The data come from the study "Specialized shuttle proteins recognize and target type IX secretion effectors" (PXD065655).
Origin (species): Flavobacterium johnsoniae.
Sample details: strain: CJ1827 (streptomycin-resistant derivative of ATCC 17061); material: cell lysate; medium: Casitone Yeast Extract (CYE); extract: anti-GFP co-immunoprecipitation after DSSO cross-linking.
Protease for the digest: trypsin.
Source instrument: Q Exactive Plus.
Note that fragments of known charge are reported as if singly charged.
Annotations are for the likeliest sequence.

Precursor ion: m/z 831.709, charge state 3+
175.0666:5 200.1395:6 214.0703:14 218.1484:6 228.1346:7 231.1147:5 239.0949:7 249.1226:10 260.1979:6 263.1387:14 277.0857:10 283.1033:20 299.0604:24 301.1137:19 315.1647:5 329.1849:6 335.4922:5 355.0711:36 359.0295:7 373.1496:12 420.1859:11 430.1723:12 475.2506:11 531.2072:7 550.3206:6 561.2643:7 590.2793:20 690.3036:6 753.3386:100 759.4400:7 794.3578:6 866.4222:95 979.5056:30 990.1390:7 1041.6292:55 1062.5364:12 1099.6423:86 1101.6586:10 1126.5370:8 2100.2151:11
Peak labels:
mz,ion
218.15,y2 +AK
475.25,y4 +EQ
590.28,y5 +D
753.34,y6 +Y
866.42,y7 +I
979.51,y8 +I
1126.54,y9 +M(ox)
301.11,b3 +EGN
561.26,b5 +FI
690.30,b6 +E
200.14,y2-18
329.18,y3-17
1062.54,y9-64
283.10,b3-18
430.17,b4-18
277.09,int EM(ox)
Best match: EGNFIEGTQDFEM(ox)IIYDEQAK - 99%
Modifications: oxidation on M13 | Elemental formula: C109H161N25O40S | Monoisotopic mass: 2492.1053 Da | Backbone bonds with an ion: 10 of 20 | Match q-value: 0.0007 | Measured neutral mass: 2492.105 Da | Order not fixed by the main ion series: E1-N3, F4-I5, G7-E12, E18-Q19, A20-K21